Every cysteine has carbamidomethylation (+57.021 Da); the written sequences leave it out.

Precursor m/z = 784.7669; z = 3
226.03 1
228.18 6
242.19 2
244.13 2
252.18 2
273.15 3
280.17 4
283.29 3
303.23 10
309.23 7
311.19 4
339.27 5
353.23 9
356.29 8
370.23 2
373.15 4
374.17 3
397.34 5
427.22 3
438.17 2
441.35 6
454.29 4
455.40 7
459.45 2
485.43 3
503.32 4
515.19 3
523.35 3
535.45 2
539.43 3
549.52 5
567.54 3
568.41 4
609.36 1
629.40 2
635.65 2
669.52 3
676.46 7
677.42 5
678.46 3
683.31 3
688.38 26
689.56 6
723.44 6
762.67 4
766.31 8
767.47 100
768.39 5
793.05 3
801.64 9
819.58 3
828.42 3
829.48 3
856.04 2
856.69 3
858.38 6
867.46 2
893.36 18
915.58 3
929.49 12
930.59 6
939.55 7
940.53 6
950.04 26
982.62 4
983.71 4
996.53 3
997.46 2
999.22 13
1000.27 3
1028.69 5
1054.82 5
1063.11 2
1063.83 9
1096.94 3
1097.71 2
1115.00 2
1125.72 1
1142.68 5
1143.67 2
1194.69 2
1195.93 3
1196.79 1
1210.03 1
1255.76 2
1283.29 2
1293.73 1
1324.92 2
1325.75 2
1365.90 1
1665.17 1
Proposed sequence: LNQVLEEEQKLVQLGQAEKR (very high)
Modifications: none
Chemical formula: C101H174N30O34
Monoisotopic mass: 2351.2809 Da
Precursor error: -0.9 ppm
Stretches of unproven order: L1-N2, E7-L11, G15-Q16, A17-E18, K19-R20
Peak labels: 228.18 b2+ | 303.23 y2+ | 339.27 b3-NH3+ | 356.29 b3+ | 455.40 b4+ | 503.32 y4+ | 568.41 b5+ | 688.38 y6+ | 689.56 y6+ M+1 | 767.47 b13-H2O++ | 801.64 y7+ | 828.42 y14++ | 893.36 y15++ | 929.49 y8+ | 930.59 y8+ M+1 | 999.22 y17++ | 1028.69 y9+ | 1063.11 y18++ | 1324.92 b11+ | 1325.75 b11+ M+1

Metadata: The six runs appear to be processed protein search outputs from a series of related acquisitions on one instrument. Proteolysis: trypsin. Fragment m/z values are accurate only to about 0.5.